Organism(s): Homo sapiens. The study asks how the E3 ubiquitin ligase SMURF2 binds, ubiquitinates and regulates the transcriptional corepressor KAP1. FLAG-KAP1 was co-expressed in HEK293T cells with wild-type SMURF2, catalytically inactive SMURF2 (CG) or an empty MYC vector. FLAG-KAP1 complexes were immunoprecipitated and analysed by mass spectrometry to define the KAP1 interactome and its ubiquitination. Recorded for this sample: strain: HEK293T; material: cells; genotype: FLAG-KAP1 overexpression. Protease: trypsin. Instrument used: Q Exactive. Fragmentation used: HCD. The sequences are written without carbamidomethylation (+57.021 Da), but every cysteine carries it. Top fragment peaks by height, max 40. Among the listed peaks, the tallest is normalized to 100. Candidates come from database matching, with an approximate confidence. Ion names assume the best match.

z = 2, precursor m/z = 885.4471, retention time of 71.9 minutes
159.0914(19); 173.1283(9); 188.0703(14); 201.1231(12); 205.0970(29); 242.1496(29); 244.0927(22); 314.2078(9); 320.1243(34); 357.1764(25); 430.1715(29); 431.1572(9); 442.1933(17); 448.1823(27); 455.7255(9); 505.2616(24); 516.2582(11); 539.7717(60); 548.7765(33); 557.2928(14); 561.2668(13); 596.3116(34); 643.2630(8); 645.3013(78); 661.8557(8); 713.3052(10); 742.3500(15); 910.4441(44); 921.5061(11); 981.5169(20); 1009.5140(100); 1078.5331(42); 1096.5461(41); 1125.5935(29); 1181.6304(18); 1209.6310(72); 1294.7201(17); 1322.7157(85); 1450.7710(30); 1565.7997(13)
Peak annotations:
y1	205.0970
y2	320.1243
y3	448.1823
y4	561.2668
y10	1125.5935
b4	516.2582
b5	645.3013
b6	742.3500
b8	910.4441
b8^2+	455.7255
b9	1009.5140
b9^2+	505.2616
b10	1096.5461
b10^2+	548.7765
b11	1209.6310
b12	1322.7157
b12^2+	661.8557
b13	1450.7710
b14	1565.7997
y3-H2O	430.1715
y3-NH3	431.1572
b10-H2O	1078.5331
b10-H2O^2+	539.7717
b11-H2O^2+	596.3116
a9	981.5169
a11	1181.6304
a12	1294.7201
internal SL-CO	173.1283
internal SL	201.1231
internal LQ	242.1496
internal QD	244.0927
internal SLL	314.2078
internal LQD	357.1764
imm(W)	159.0914
Sequence: VRMEEPPAVSLLQDW
Match confidence: firm, 99%
Explained intensity: 93% | Bonds covered: 10 of 14 | From protein: Spindlin interactor and repressor of chromatin-binding protein (SPINDOC, Q9BUA3) | Protein positions: 328-342 | Taxon: Homo sapiens | Neutral mass: 1768.880 Da | Termini: one end was not made by the enzyme | Order not shown by the fragments: V1-E4, P7-A8